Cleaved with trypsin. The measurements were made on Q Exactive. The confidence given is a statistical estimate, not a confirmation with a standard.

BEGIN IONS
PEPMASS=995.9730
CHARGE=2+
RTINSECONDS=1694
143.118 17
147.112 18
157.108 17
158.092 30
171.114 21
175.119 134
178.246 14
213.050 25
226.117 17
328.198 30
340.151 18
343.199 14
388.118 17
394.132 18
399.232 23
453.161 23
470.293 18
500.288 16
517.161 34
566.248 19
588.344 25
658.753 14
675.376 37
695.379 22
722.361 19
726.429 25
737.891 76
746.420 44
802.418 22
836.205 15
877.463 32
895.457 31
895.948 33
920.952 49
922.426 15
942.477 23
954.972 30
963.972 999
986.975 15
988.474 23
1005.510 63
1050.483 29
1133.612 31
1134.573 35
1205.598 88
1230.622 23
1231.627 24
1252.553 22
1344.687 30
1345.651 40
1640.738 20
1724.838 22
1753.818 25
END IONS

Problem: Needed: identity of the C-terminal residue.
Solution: The residue is arginine (R).

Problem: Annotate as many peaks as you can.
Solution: 157.108 [y1-H2O], 158.092 [y1-NH3], 175.119 [y1], 328.198 [y3-NH3], 343.199 [internal TAGL], 388.118 [b3], 399.232 [y4-NH3], 453.161 [b4-CH4SO], 500.288 [y5-NH3], 517.161 [b4], 566.248 [b5-CH4SO], 588.344 [y6], 675.376 [y7], 737.891 [y14²⁺], 746.420 [y8], 802.418 [y15²⁺], 877.463 [y9], 922.426 [b8-CH4SO], 963.972 [precursor-CH4SO²⁺], 986.975 [precursor-H2O²⁺], 988.474 [y10-NH3], 1005.510 [y10], 1050.483 [b9-CH4SO], 1134.573 [y11], 1205.598 [y12], 1344.687 [y13-NH3]

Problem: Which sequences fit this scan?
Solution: [Gln->pyro-Glu]-QM[Oxidation]EEIRAEQMASATAGLR, probability 0.99

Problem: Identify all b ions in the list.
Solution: b3 and b4.

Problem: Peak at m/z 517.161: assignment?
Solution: At m/z 517.161: b4, corresponding to the first 4 residues (QMEE), charge 1+.

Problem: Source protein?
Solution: Peptidoglycan-associated protein (pal, A0A0K2GHI3), residues 121 to 138.